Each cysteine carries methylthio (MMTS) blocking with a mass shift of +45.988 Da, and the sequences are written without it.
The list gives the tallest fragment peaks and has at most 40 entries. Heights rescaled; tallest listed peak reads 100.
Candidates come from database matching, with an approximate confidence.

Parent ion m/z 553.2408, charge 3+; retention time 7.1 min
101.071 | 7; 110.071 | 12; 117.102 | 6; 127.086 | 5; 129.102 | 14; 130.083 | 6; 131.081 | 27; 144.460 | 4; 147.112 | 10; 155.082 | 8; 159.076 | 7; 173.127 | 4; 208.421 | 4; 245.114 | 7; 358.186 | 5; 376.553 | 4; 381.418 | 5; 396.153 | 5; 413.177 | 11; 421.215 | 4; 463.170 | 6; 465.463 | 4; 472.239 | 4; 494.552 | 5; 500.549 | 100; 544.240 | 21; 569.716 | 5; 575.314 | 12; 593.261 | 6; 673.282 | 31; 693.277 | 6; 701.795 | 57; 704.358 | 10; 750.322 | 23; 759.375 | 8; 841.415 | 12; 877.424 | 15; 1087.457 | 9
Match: SAPGSGNPCHEASAAQK, probability 99%
Modified residues: only the fixed ones
Elemental formula: C65H104N22O25S2
Precursor mass error: +1.3 ppm
Bond coverage: 8 of 16
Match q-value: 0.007
Protein: Dermcidin (DCD, P81605)
Location: 26-42
Species: Homo sapiens
Observed mass: 1656.701 Da
Explained peaks: 147.11 is y1 +K; 575.31 is y6; 704.36 is y7 +E; 841.42 is y8 +H; 421.22 is y8^2; 1087.46 is y10 +PC; 544.24 is y10^2; 673.28 is y13^2 +SGN; 701.80 is y14^2 +G; 750.32 is y15^2 +P; 500.55 is y15^3; 159.08 is b2 +SA; 129.10 is y1-H2O; 693.28 is y14-NH3^2; 131.08 is a2; 127.09 is internal PG-CO; 155.08 is internal PG; 413.18 is internal PGSGN; 101.07 is imm Q; 110.07 is imm H

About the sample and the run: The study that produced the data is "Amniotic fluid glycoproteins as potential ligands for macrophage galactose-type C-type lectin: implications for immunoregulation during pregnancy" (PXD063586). Sample from Homo sapiens. Recorded for this sample: material: amniotic fluid. Digestion of the proteins employed trypsin. The instrument was Orbitrap Exploris 480.